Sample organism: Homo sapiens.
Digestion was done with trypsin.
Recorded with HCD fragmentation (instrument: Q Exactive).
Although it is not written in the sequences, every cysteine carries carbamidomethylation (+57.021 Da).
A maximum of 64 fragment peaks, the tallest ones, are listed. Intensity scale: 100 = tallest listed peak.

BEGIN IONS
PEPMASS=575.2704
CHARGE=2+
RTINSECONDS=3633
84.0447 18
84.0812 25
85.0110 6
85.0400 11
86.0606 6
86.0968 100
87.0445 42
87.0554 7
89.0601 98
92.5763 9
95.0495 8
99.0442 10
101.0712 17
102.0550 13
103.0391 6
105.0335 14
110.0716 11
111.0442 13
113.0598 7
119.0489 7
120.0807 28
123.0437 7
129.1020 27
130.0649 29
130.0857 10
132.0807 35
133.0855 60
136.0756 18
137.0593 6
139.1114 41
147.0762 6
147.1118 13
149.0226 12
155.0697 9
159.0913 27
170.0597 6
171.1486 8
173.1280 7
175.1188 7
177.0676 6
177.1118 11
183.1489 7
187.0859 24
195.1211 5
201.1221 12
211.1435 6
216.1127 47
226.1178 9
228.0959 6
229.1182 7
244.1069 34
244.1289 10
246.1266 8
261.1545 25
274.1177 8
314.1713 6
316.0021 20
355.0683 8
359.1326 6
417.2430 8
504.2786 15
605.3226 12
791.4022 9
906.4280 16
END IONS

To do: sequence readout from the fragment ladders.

With a charge of 2+, the precursor at m/z 575.2704 amounts to 1148.526 Da as a neutral molecule.

y ladder as read from the C-terminus, with water plus a proton (19.018) as the base:
y1 147.1118: +128.0940 = K
y2 261.1545: +114.0427 = N
y 417.2430: +156.0885 = a gap that may be R, or G + V (this step gives no order)
y 504.2786: +87.0356 = S
y 605.3226: +101.0440 = T
y 791.4022: +186.0796 = W
y 906.4280: +115.0258 = D
Subtract the last y ion from the whole peptide (MH+): 243.11 = a gap that may be D + K, or G + W (this step gives no order)

b series | from N-terminus | start H+ (1.007):
b2 244.1069: +243.0996 = a gap that may be D + Q, or E + N, or G + W (this step gives no order)
b3 359.1326: +115.0257 = D

These singly charged ions give only part of the sequence: [243.0996 Da]DWTS[156.0885 Da]NK.

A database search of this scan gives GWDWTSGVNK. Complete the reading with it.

243.0996: GW, 243.101 by calculation
156.0885: GV, 156.090 by calculation
The peptide's calculated mass is 1148.525 Da.

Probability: 99%
Explained peaks: immonium K-NH3 84.0812, immonium N 87.0554, y1-H2O 129.1020, y1-NH3 130.0857, y1 147.1118, immonium W 159.0913, a2 216.1127, b2 244.1069, y2-NH3 244.1289, y2 261.1545, b3 359.1326, y4 417.2430, y5 504.2786, y6 605.3226, y7 791.4022, y8 906.4280